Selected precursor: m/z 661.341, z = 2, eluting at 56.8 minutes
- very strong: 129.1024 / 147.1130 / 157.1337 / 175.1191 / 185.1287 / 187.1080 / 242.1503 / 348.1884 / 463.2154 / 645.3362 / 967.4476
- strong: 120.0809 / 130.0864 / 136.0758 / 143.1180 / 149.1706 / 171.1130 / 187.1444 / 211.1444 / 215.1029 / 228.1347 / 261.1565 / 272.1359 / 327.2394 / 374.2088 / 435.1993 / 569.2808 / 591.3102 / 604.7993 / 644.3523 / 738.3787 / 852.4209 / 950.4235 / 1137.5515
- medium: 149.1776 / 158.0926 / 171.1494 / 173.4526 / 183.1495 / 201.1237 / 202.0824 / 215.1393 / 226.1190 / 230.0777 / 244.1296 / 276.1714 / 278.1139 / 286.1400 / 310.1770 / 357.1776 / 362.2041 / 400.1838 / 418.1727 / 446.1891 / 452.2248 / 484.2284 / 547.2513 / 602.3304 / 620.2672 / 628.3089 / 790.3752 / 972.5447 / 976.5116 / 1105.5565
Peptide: LAGLDNFKN[+0.9840]SNK
Certainty: very strong, 98%
Elemental formula: C57H92N16O20; Theoretical neutral mass: 1320.6674 Da; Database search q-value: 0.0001; Protein match: Autotransporter beta-domain protein (HMPREF0397_2106, D5RFX1); Protein positions: 105-116; Organism: Fusobacterium nucleatum; Measured neutral mass: 1320.667 Da; Residues the ladder does not order: none
Fragment assignments: y1-H2O (129.1024), y4 (463.2154), a2 (157.1337), b3 (242.1503), b2 (185.1287), y1 (147.1130), y3 (348.1884), y8 (967.4476), int(GL-CO) (143.1180), y5 (591.3102), y10 (1137.5515), y1-NH3 (130.0864), y10++ (569.2808), y2 (261.1565), y7 (852.4209), y11++ (604.7993), y6 (738.3787), y8-NH3 (950.4235), imm(F) (120.0809), int(GL) (171.1130), int(DN) (230.0777), int(GLDN) (400.1838), int(FK) (276.1714), int(GLD) (286.1400), int(AGLD) (357.1776), y2-NH3 (244.1296), y8++ (484.2284), int(SN) (202.0824), y4-NH3 (446.1891)

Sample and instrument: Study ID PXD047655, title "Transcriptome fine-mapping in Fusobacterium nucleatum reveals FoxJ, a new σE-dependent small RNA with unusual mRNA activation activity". The sample derives from Fusobacterium nucleatum subsp. nucleatum ATCC 23726. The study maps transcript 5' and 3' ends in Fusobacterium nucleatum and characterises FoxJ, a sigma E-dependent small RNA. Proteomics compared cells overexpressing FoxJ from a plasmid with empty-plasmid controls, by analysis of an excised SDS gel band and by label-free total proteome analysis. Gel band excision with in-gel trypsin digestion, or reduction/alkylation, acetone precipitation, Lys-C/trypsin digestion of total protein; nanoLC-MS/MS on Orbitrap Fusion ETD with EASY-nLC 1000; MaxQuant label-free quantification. Experimental condition: strain: ATCC 23726; material: cells; genome: NZ_CP028109.1. The protease here was trypsin. Which instrument and fragmentation? Orbitrap Fusion and HCD.